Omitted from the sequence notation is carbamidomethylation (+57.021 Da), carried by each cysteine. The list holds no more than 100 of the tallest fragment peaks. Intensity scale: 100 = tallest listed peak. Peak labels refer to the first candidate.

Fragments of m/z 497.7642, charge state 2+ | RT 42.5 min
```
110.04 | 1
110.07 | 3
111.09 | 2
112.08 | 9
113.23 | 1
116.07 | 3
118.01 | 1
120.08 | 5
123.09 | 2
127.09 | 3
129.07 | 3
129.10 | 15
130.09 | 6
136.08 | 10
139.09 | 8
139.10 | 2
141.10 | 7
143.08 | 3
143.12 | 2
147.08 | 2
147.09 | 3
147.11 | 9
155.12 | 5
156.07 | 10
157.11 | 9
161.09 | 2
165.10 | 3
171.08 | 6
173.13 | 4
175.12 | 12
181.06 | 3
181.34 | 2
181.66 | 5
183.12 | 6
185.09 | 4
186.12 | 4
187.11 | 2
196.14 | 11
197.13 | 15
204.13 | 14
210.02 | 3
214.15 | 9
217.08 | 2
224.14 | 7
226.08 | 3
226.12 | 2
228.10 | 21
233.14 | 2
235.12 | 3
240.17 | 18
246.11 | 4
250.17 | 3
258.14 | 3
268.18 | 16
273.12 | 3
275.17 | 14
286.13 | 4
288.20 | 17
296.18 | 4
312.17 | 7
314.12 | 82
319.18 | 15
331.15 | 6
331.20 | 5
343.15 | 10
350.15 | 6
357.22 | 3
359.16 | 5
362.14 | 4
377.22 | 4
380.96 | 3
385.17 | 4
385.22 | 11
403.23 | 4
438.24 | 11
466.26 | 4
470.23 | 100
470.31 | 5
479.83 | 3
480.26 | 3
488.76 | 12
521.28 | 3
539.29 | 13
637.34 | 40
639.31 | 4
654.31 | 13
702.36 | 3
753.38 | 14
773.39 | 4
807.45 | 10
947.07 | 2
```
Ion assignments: 147.11 -> y1; 204.13 -> y2; 275.17 -> y3; 438.24 -> y4; 539.29 -> y5; 654.31 -> y6; 753.38 -> y7; 129.10 -> y1-H2O; 130.09 -> y1-NH3; 186.12 -> y2-H2O; 187.11 -> y2-NH3; 258.14 -> y3-NH3; 224.14 -> b2-H2O; 773.39 -> b7-H2O; 214.15 -> a2; 488.76 -> p-H2O^2+; 136.08 -> imm. Y
Peptide call: QLVDTYAGK
Chance of being right: 0.99
Modified residues: none | Monoisotopic mass: 993.5131 Da | Organism: Mycobacterium tuberculosis | Measured neutral mass: 993.514 Da
Likely interfering peptide: STGLPHDLR [z=2] - 175.12 -> y1; 246.11 -> b3; 288.20 -> y2; 403.23 -> y3; 637.34 -> y5; 807.45 -> y7

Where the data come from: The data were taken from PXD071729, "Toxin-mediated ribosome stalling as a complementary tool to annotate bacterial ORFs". The biological source of the sample is Mycobacterium tuberculosis H37Rv. Proteolysis: trypsin. The mass spectrometer used for acquisition was Orbitrap Eclipse.